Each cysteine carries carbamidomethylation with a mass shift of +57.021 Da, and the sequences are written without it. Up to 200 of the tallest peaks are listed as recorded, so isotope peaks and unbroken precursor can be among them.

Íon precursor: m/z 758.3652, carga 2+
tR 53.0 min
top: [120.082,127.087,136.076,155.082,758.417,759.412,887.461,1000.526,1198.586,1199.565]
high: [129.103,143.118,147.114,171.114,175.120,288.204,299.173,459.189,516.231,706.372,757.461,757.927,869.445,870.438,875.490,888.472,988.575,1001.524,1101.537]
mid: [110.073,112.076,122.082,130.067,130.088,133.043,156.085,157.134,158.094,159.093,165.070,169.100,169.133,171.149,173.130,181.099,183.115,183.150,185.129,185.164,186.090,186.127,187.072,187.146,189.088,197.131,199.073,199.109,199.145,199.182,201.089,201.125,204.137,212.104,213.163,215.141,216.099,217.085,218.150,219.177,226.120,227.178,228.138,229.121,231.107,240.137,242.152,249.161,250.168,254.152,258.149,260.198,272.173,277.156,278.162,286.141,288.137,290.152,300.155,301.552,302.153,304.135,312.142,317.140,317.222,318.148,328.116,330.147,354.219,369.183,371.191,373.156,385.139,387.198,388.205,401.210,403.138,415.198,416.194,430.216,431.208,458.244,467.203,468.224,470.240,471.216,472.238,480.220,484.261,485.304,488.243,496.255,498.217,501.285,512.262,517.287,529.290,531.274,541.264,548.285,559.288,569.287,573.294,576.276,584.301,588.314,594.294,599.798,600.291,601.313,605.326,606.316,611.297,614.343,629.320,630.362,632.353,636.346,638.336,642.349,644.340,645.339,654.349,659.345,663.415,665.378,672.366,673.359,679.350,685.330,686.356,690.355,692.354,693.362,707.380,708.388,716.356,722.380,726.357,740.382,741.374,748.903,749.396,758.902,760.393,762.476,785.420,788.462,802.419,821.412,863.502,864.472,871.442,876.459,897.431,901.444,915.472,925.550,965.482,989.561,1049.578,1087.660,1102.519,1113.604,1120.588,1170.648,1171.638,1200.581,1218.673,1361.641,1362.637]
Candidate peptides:
* GPYPTMYTFRPW | 99%
Mods: none | Calculated mass: 1514.7017 Da | Backbone bonds with an ion: 8 of 11 | Source protein: Methylmalonyl-CoA mutase, mitochondrial (MMUT, P22033) | Organism: Homo sapiens | Termini: one end was not made by the enzyme | Residues whose order the peaks leave open: G1-P2, T5-M6, P11-W12
Assigned peaks:
120.082,F immonium
127.087,a2+
136.076,Y immonium
155.082,b2+
156.085,b2+ M+1
159.093,W immonium
290.152,a3+
302.153,y2+
318.148,b3+
415.198,b4+
458.244,y3+
599.798,y9++
605.326,y4+
706.372,y5+
707.380,y5+ M+1
708.388,y5+ M+2
869.445,y6+
1101.537,y8+
1198.586,y9+
1361.641,y10+
1362.637,y10+ M+1

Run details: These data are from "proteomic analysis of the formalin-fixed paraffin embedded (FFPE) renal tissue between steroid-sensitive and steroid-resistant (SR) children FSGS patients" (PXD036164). Sample source (organism): Homo sapiens. Digested with trypsin. Note that the data were acquired on Q Exactive HF with HCD fragmentation.